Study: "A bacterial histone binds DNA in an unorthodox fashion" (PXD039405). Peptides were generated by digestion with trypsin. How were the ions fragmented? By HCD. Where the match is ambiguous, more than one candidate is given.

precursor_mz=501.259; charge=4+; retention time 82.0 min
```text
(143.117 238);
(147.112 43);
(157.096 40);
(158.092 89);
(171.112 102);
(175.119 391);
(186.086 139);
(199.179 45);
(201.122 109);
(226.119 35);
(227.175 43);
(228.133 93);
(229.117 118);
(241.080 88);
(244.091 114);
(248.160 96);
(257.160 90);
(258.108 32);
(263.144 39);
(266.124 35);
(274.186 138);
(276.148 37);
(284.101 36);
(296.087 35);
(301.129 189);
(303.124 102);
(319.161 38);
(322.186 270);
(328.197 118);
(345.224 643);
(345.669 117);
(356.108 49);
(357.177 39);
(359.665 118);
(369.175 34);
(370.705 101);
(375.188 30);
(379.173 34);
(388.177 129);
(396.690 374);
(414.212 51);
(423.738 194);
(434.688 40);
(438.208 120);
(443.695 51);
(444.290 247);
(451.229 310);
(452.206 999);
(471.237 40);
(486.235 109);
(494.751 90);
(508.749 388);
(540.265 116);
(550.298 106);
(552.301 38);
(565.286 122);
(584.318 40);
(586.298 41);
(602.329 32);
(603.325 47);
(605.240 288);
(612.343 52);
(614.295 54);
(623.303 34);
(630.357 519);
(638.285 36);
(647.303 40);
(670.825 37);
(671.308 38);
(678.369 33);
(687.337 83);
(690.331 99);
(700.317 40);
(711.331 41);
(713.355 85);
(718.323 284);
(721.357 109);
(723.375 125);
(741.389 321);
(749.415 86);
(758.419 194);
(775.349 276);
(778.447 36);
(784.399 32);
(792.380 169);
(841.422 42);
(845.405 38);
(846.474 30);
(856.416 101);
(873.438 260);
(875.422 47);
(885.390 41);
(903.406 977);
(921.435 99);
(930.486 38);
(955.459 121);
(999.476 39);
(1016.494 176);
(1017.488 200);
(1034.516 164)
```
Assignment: GAHHSDIGQILDQEGVAVR (near certain, 99%)
Mods: none
Elemental formula: C84H136N28O29
Bonds covered: 13 of 18
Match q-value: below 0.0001
Protein match: Cysteine desulfurase (B9G79_17370, A0A1Z3NCM2)
Taxon: Bdellovibrio bacteriovorus
Observed mass: 2001.007 Da
Order not fixed by the main ion series: G1-H3, H4-D6, E14-G15
Peak assignments: 157.096 [internal GV] | 158.092 [y1-NH3] | 175.119 [y1] | 186.086 [internal GQ] | 199.179 [internal IL-CO] | 201.122 [internal DI-CO] | 227.175 [internal IL] | 228.133 [internal GVA] | 229.117 [internal DI] | 244.091 [internal DQ] | 257.160 [y2-NH3] | 258.108 [internal QE] | 266.124 [b3] | 274.186 [y2] | 303.124 [b6++] | 328.197 [y3-NH3] | 345.224 [y3] | 357.177 [internal LDQ] | 359.665 [b7++] | 370.705 [y7-H2O++] | 379.173 [b8-H2O++] | 388.177 [b8++] | 443.695 [b9-NH3++] | 444.290 [y4] | 452.206 [b9++] | 508.749 [b10++] | 565.286 [b11++] | 605.240 [b6] | 612.343 [y6-H2O] | 614.295 [b12-NH3++] | 630.357 [y6] | 690.331 [a7] | 700.317 [b7-H2O] | 718.323 [b7] | 741.389 [y7-NH3] | 758.419 [y7] | 775.349 [b8] | 856.416 [y8-NH3] | 873.438 [y8] | 885.390 [b9-H2O] | 903.406 [b9] | 1016.494 [b10]
Probably mixed in: AVYHLEAGNVEFR (3+, m/z 502.26): 171.112 [b2] | 322.186 [y2] | 451.229 [y3] | 471.237 [b4] | 550.298 [y4] | 584.318 [b5] | 713.355 [b6] | 721.357 [y6] | 784.399 [b7] | 841.422 [b8] | 921.435 [y8] | 955.459 [b9] | 1034.516 [y9]